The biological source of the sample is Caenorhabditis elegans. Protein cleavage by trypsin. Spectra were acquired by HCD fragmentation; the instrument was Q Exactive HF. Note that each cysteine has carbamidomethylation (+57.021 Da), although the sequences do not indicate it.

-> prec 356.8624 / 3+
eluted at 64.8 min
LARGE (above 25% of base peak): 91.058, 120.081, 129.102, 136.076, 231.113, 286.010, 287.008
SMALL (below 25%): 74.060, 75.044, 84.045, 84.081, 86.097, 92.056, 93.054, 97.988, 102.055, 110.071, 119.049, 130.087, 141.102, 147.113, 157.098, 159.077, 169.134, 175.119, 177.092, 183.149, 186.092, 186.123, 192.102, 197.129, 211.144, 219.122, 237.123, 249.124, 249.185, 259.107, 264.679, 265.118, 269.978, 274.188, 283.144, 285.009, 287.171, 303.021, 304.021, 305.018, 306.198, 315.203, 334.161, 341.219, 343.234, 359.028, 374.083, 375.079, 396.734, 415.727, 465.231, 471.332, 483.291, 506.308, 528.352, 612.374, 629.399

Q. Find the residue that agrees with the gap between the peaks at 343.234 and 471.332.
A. Subtraction gives 128.098, which matches the residue mass of lysine (K) (128.095).

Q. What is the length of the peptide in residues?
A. 9 residues in total.

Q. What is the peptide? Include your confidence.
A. EFYTGKPVK (high)

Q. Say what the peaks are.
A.
74.060: y1++
84.045: imm(E-H2O)
84.081: imm(K-NH3)
102.055: a1
120.081: imm(F)
129.102: y1-H2O
130.087: y1-NH3
136.076: imm(Y)
147.113: y1
249.124: a2
259.107: b2-H2O
264.679: y5++
287.171: int(TGK)
306.198: y6-H2O++
315.203: y6++
343.234: y3
396.734: y7++
471.332: y4
528.352: y5
612.374: y6-NH3
629.399: y6